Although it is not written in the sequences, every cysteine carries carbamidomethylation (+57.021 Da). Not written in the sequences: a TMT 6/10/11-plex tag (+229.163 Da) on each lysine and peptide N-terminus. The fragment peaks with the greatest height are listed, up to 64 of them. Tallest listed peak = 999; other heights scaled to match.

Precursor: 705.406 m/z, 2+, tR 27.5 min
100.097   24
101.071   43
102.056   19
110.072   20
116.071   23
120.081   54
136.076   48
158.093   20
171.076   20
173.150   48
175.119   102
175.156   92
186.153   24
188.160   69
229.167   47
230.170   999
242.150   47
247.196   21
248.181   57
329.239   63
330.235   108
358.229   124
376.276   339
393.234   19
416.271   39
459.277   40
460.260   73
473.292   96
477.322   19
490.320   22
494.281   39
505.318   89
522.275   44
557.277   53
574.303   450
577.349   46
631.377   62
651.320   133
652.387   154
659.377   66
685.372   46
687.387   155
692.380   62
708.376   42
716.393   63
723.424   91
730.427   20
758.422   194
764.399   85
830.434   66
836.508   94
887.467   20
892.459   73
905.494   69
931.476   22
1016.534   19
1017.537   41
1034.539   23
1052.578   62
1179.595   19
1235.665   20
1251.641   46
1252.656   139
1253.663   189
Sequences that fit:
1. QTDLAFEK: 0.90
Molecular formula: C58[13C]8H106N12[15N]2O19
Intensity explained: 58%
Cleavages seen: 7 of 7
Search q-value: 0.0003
Protein match: Beta-2-microglobulin (b2m, Q04475)
Location: 70-77
Protein's organism: Danio rerio
Residues whose order the peaks leave open: none
Peak assignments:
- 376.276: y1
- 505.318: y2
- 652.387: y3
- 723.424: y4
- 836.508: y5
- 1052.578: y7
- 358.229: b1
- 459.277: b2
- 574.303: b3
- 687.387: b4
- 758.422: b5
- 905.494: b6
- 1034.539: b7
- 557.277: b3-17
- 1016.534: b7-18
- 330.235: a1
- 730.427: a5
- 101.071: imm. Q
- 102.056: imm. E
- 120.081: imm. F
- 230.170: whole tag
Further peaks fit a co-eluting peptide: VSGWGNTM[Oxidation]SSTADSNK [z=3] - b2 416.271, b3 473.292, y2 490.320, y3 577.349, y4 692.380, b5 716.393, b6 830.434

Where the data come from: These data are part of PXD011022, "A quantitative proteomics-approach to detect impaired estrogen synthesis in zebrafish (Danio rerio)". The biological material was derived from Danio rerio. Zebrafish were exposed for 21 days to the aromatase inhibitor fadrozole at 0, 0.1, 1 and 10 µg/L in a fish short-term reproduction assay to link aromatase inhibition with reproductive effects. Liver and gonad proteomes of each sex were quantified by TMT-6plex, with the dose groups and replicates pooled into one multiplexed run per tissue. Sample conditions: material: testis; time: 21 days exposure. Cleaved with trypsin. Instrument for these spectra: Q Exactive.